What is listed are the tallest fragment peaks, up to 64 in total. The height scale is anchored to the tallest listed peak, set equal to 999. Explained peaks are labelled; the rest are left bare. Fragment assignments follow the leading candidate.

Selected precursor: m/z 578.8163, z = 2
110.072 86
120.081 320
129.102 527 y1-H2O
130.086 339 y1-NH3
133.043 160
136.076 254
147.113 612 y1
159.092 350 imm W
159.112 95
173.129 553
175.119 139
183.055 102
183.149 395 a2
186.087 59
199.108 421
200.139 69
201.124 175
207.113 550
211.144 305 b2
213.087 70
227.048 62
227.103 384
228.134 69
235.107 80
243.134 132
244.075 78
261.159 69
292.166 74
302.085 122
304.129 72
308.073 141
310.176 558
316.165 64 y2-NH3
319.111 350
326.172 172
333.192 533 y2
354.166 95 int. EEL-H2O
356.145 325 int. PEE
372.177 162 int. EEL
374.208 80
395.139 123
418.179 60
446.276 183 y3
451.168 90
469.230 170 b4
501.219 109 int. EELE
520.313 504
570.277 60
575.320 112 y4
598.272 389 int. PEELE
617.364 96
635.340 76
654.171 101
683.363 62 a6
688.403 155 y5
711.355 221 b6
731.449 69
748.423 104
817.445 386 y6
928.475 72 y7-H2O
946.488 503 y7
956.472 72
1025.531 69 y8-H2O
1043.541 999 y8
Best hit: IPEELEIWK
Conf.: almost certain, 99%
Modifications: none
Formula: C55H85N11O16
Theoretical neutral mass: 1155.6176 Da
Precursor mass error: +0.4 ppm
Matched intensity: 51%
Cleavages seen: 8 of 8
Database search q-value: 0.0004
Stretches of unproven order: none

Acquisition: The study's record names Spodoptera frugiperda and Trichoplusia ni. The sample: strain: Sf21; material: cells; extract: tryptic peptides, high pH reversed-phase prefractionated; method: MaxQuant Andromeda peak list, HCD FTMS. Protease: trypsin. Where isotope peaks gave a fragment's charge, it was converted to its singly charged m/z.